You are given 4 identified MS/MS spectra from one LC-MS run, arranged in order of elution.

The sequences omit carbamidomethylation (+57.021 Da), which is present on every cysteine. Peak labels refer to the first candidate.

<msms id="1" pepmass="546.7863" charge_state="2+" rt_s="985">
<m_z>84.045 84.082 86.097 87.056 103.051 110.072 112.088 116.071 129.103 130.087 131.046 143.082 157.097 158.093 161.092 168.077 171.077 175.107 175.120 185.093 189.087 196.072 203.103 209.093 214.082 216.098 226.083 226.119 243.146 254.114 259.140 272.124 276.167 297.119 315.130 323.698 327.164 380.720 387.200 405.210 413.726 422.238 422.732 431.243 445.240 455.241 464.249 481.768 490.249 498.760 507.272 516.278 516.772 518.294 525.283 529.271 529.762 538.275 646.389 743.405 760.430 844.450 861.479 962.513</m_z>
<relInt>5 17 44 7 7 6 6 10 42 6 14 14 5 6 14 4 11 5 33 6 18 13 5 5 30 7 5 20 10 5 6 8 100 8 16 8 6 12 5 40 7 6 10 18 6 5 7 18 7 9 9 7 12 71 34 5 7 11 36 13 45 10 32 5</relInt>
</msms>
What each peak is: 84.045 imm. E-H2O, 84.082 imm. K-NH3, 86.097 imm. L/I, 87.056 imm. N, 103.051 a1, 112.088 imm. R-NH3, 131.046 b1, 158.093 y1-NH3, 175.107 internal TT-CO, 175.120 y1, 185.093 internal TT-H2O, 203.103 internal TT, 214.082 b2-H2O, 216.098 internal TN, 243.146 internal NK, 259.140 y2-NH3, 276.167 y2, 315.130 b3-H2O, 323.698 y5²⁺, 380.720 y6²⁺, 387.200 y3-H2O, 405.210 y3, 422.238 y7-H2O²⁺, 422.732 y7-NH3²⁺, 431.243 y7²⁺, 445.240 internal TTNK, 481.768 y8²⁺, 518.294 y4, 538.275 p-NH3²⁺, 646.389 y5, 743.405 y6-NH3, 760.430 y6, 844.450 y7-NH3, 861.479 y7
Possible identities: {"(+43.01)-STTNKLETR": "99%"}

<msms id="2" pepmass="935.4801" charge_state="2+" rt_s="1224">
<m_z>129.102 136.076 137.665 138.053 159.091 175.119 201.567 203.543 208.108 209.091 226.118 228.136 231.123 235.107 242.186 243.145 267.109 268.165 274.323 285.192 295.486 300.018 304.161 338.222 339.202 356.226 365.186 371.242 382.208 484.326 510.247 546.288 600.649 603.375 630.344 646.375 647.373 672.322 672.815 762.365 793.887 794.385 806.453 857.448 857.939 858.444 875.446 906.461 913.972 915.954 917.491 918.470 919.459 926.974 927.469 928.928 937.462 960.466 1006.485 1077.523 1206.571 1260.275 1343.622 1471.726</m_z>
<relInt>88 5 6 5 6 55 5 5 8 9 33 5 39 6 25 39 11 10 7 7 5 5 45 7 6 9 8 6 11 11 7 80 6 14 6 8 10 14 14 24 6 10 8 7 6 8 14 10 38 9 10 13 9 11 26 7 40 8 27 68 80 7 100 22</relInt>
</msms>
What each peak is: 129.102 a1, 175.119 y1, 243.145 internal KN, 267.109 internal HE, 268.165 b2-NH3, 285.192 b2, 304.161 y2, 371.242 a3, 382.208 b3-NH3, 546.288 y4, 646.375 b5-H2O, 672.322 y11²⁺, 762.365 y6, 875.446 y7, 1006.485 y8, 1077.523 y9, 1206.571 y10, 1343.622 y11, 1471.726 y12
Possible identities: {"(+43.01)-LKNKHEAMITDLEER": "99%"}

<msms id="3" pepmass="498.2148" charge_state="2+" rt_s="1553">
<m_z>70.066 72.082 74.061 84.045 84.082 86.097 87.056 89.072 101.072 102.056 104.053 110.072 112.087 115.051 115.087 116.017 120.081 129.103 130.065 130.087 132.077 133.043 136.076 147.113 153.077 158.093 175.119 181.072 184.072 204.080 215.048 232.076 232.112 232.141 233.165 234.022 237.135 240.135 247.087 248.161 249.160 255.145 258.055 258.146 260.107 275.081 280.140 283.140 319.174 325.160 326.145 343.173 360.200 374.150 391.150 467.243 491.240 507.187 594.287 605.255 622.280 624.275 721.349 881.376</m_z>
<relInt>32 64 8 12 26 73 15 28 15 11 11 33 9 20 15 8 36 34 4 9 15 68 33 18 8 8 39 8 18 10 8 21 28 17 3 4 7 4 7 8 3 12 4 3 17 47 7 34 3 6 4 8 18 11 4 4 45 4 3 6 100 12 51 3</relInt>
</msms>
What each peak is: 72.082 imm. V, 84.045 imm. Q-NH3, 87.056 a1, 101.072 imm. Q, 104.053 imm. M, 112.087 imm. R-NH3, 115.051 b1, 133.043 imm. C(cam), 158.093 y1-NH3, 175.119 y1, 232.141 y2, 247.087 a2, 275.081 b2, 343.173 y3-NH3, 360.200 y3, 374.150 b3, 391.150 internal CVM, 491.240 y4, 605.255 y5-NH3, 622.280 y5, 721.349 y6, 881.376 y7
Possible identities: {"(+43.01)-ACVMMQGR": "99%"}

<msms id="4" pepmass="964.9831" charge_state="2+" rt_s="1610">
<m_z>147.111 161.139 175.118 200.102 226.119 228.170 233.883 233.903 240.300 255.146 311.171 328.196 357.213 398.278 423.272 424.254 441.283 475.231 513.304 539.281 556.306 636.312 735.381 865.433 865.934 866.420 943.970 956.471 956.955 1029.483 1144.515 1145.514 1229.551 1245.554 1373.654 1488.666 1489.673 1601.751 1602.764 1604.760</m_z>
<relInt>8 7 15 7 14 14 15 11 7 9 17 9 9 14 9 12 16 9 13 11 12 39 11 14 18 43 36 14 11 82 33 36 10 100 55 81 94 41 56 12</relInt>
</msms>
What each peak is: 175.118 y1, 200.102 b2, 228.170 internal VK, 255.146 y2-NH3, 311.171 b3-NH3, 328.196 b3, 357.213 internal KID, 423.272 b4-H2O, 424.254 b4-NH3, 441.283 b4, 475.231 y4-NH3, 539.281 b5-NH3, 556.306 b5, 636.312 y6, 735.381 y7, 865.433 y15²⁺, 865.934 y15²⁺ iso1, 866.420 y8, 956.471 p-NH3²⁺, 1029.483 y9, 1144.515 y10, 1145.514 y10 iso1, 1245.554 y11, 1373.654 y12, 1488.666 y13, 1489.673 y13 iso1, 1601.751 y14, 1602.764 y14 iso1
Possible identities: {"(+43.01)-GVKIDKTDYMVGSYGPR": "99%"}

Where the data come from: Sample organism: Homo sapiens. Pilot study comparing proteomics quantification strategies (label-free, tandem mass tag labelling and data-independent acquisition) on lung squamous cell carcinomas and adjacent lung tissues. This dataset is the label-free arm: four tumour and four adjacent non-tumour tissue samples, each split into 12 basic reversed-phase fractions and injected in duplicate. Recorded for this sample: material: lung tissue; clinical group: lung squamous cell carcinoma tumor; method: label-free LC-MS/MS, Q Exactive, basic reversed-phase fractionation; fraction: bRPLC fraction 07. Cleavage enzyme: trypsin. Note that fragmentation was by HCD.